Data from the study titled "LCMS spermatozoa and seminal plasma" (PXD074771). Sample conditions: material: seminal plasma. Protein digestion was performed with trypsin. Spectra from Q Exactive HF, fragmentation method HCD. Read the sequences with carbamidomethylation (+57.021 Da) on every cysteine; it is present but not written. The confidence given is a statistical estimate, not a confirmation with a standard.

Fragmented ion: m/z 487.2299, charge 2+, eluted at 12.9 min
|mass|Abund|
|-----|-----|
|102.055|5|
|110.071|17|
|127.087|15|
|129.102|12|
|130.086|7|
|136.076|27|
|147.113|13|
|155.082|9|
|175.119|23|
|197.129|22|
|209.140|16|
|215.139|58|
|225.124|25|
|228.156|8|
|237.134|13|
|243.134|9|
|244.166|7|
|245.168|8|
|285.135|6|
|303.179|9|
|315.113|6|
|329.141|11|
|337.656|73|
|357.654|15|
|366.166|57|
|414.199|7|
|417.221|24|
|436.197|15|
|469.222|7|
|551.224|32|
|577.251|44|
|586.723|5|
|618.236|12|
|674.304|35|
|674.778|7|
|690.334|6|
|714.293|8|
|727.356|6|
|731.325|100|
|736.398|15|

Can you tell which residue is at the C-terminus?
Arginine [R].

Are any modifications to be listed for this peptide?
No modification to report.

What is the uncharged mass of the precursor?
Taking the proton mass 1.00728 off the m/z and then multiplying by 2 gives 972.445 Da.

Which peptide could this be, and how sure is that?
1. ELGPCNQR: firm, 99%

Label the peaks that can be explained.
y1 175.119; y2 303.179; y3 417.221; y4 577.251; y5 674.304; y5²⁺ 337.656; y6 731.325; y6²⁺ 366.166; b2 243.134; y5-NH3²⁺ 329.141; y6-NH3 714.293; y6-NH3²⁺ 357.654; y7-NH3²⁺ 414.199; b2-H2O 225.124; a1 102.055; a2 215.139; int GP-CO 127.087; int GP 155.082; int GPC 315.113

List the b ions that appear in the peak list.
b2.